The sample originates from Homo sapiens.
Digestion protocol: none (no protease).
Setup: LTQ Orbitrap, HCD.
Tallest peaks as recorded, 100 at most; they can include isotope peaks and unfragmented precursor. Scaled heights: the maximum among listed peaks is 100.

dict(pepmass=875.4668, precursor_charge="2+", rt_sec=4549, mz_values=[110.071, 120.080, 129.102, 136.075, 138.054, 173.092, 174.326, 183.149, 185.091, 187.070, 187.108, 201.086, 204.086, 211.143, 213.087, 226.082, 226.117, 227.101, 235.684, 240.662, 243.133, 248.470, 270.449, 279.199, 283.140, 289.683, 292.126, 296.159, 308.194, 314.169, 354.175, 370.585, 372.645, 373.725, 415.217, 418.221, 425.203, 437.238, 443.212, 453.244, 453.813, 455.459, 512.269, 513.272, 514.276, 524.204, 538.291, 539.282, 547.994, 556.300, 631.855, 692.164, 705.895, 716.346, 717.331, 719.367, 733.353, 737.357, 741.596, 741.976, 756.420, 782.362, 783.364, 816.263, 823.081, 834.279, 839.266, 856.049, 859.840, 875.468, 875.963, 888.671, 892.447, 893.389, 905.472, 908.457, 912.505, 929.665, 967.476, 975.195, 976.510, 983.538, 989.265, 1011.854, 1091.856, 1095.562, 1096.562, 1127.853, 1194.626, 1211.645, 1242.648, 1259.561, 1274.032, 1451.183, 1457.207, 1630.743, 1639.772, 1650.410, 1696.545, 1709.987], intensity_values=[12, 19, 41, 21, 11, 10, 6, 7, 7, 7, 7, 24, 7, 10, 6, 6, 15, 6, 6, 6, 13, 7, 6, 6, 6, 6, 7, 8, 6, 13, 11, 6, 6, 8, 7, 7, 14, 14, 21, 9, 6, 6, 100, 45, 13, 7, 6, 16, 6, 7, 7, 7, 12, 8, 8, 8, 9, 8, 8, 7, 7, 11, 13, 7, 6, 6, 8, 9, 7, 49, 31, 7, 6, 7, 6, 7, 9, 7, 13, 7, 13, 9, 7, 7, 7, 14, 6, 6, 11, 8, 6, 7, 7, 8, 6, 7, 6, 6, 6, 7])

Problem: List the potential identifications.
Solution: EALELVKEAIDKAGYT (confidence 99%)

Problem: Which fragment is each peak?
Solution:
m/z 875.468: precursor++
m/z 875.963: precursor++ iso1
m/z 201.086: b2
m/z 136.075: imm Y
m/z 443.212: b4
m/z 539.282: y5
m/z 1095.562: y10
m/z 425.203: b4-H2O
m/z 314.169: b3
m/z 967.476: y9
m/z 705.895: b13++
m/z 1194.626: y11
m/z 173.092: a2
m/z 983.538: b9
m/z 912.505: b8
m/z 1211.645: b11
m/z 296.159: b3-H2O
m/z 556.300: b5
m/z 415.217: a4
m/z 292.126: int. AGY
m/z 1096.562: y10 iso1
m/z 538.291: b5-H2O

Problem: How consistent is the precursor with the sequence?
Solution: Referenced to the computed m/z of 875.4671, the error is -0.3 ppm.

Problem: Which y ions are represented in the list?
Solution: y5, y9, y10 and y11.